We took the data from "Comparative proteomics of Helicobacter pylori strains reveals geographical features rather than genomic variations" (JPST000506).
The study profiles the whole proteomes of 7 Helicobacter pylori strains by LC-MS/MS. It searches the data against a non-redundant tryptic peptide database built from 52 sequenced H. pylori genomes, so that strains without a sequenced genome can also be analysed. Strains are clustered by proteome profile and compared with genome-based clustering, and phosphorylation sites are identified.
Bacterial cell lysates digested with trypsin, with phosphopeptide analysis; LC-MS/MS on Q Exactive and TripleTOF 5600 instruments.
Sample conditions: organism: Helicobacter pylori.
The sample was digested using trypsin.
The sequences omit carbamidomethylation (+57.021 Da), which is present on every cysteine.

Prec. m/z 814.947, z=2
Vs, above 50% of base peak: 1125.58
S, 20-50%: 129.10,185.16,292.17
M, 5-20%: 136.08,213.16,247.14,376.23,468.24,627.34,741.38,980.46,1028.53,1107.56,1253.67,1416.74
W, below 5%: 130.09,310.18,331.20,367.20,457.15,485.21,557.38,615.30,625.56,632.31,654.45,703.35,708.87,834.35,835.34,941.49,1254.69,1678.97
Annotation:
310.18  y2 +YK
367.20  y3 +G
468.24  y4 +T
741.38  y7 +SSV
941.49  y9 +SL
1028.53  y10 +S
1125.58  y11 +P
1253.67  y12 +K
627.34  y12++
1416.74  y13 +Y
708.87  y13++
213.16  b2 +VI
376.23  b3 +Y
129.10  y1-H2O
130.09  y1-NH3
292.17  y2-H2O
1107.56  y11-H2O
185.16  a2
136.08  imm(Y)
Possible identities:
  VIYKPSSLSSVTGYK (prob. 99%)
PTMs: none
Elemental formula: C75H121N17O23
Explained intensity: 88%
Order taken from the database: V1-I2, S7-L8, S9-V11, Y14-K15